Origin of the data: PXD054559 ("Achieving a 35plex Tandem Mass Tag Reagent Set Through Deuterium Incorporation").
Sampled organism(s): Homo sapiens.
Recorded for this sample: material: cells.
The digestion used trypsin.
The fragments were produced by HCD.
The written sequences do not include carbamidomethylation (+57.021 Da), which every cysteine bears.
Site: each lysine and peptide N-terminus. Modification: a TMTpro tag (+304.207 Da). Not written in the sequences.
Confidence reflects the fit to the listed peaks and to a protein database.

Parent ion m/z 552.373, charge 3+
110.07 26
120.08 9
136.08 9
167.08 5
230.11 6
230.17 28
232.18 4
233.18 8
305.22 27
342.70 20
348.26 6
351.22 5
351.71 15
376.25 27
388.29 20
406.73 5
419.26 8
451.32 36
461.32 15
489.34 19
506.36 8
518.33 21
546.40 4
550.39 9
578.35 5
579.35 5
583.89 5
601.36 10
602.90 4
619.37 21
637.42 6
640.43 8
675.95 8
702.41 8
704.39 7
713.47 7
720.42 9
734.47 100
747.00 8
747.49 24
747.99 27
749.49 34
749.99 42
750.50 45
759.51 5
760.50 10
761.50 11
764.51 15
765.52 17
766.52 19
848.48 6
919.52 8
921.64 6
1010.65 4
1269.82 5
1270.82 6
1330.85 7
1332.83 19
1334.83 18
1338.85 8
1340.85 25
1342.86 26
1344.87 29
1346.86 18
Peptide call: ALKPSVK
Estimated confidence: high
Modifications: only the fixed ones
Molecular formula: C58[13C]21H138N12[15N]6O18
Theoretical neutral mass: 1654.0963 Da
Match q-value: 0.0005
Protein's organism: Homo sapiens
Order not fixed by the main ion series: none
Ion assignments:
mz,ion
734.47,y4
451.32,y1
305.22,whole tag
376.25,b1
489.34,b2
461.32,b3²⁺
550.39,y2
640.43,y6²⁺
637.42,y3
921.64,b3
348.26,a1
583.89,y5²⁺
602.90,b6²⁺